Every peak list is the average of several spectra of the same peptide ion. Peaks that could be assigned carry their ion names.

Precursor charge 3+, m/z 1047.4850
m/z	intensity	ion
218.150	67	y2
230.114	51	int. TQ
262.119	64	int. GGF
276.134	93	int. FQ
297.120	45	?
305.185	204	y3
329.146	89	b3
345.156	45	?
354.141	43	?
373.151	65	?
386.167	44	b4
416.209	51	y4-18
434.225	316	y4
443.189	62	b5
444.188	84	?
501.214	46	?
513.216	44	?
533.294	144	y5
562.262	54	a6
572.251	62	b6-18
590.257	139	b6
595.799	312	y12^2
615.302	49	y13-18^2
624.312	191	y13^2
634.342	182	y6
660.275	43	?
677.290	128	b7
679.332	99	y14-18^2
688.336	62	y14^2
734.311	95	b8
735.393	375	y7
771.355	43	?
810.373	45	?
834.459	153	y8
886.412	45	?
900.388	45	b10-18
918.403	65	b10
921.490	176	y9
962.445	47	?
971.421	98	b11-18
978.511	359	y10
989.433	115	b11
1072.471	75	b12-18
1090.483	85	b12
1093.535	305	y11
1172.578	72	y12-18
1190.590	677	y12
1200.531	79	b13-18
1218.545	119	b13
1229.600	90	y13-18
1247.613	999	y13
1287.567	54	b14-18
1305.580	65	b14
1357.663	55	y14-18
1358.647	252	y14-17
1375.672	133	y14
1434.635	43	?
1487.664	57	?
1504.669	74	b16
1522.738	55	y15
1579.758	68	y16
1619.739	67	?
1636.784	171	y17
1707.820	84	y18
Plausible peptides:
- AEQGGFSGPSATQSQAGGFQGPN[Deamidated]GSVTTVESAK - confident, 99%
Modified residues: deamidation on N23 | Formula: C131H202N38O52 | Calculated mass: 3139.4330 Da | Cleavages seen: 28 of 32 | From protein: Protein YgiW (ygiW, P0ADU5) | Taxon: Escherichia coli

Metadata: The sample was taken from Escherichia coli. The peptide ions were fragmented by HCD.